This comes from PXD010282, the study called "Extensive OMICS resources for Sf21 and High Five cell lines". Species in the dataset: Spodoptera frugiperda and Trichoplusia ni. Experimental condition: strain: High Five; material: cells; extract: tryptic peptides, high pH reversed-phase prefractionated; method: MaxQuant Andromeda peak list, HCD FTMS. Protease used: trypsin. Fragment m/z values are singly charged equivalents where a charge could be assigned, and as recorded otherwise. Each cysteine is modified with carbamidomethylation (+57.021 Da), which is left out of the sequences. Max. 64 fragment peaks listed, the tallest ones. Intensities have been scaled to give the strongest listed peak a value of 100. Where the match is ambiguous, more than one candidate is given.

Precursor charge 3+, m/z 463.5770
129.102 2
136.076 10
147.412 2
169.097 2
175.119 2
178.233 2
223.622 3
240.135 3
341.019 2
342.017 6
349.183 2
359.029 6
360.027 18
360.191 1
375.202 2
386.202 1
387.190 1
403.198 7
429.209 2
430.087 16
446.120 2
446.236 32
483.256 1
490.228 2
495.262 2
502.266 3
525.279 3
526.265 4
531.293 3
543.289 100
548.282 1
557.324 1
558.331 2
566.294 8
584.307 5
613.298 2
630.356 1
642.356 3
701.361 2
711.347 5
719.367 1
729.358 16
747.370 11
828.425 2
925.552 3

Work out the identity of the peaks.
175.119 (y1) | 349.183 (y3) | 446.236 (y4) | 223.622 (y4(2+)) | 543.289 (y5) | 642.356 (y6) | 584.307 (b6) | 747.370 (b7) | 429.209 (y4-17) | 525.279 (y5-18) | 526.265 (y5-17) | 495.262 (b5-18) | 566.294 (b6-18) | 729.358 (b7-18) | 828.425 (b8-18) | 169.097 (internal-PA) | 240.135 (internal-PAA) | 360.191 (internal-YVP) | 403.198 (internal-PAAY) | 502.266 (internal-PAAYV) | 136.076 (imm(Y))

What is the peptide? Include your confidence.
ESKPAAYVPPSSR
Estimated probability: 99%
Also possible: n/a

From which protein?
Protein CDV3 homolog (LOC113504094, A0A7E5WMP0, Trichoplusia ni), residues 133 to 145.

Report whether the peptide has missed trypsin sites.
None.

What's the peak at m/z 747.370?
That peak, m/z 747.370, is b7: the first 7 residues (ESKPAAY), charge 1+.

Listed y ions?
y1, y3, y4, y5 and y6.